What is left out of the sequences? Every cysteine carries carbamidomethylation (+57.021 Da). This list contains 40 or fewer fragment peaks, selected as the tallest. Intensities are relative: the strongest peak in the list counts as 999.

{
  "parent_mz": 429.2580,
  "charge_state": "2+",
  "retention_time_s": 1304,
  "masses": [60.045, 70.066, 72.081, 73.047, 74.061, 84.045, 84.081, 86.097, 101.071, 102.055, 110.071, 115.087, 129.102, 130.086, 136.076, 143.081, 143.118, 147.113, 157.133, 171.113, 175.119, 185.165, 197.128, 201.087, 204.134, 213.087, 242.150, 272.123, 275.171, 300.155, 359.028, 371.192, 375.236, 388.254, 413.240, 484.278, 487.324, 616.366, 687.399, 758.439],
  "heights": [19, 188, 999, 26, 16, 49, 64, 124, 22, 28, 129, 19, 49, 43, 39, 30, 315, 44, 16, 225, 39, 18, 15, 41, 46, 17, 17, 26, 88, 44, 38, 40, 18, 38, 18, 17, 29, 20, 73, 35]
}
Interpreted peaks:
V immonium: 72.081
E-H2O immonium: 84.045
K-NH3 immonium: 84.081
L/I immonium: 86.097
E immonium: 102.055
y(1)-H2O: 129.102
y(1)-NH3: 130.086
a(2): 143.118
y(1): 147.113
b(2): 171.113
b(3): 242.150
int(VAIE): 413.240
b(5): 484.278
y(5): 616.366
y(6): 687.399
ID: AVAIENLK, less likely; or LGAENLLK, less likely
Observed mass: 856.501 Da

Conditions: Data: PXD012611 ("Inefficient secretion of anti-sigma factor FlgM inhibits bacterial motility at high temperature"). Source species: Escherichia coli. Conditions of this sample: run type: fraction series; material: cells; pool: peptides of all growth temperatures (37°C and 42°C); extract: high pH reversed-phase peptide fraction. Proteins were digested with trypsin. Instrument used: Q Exactive.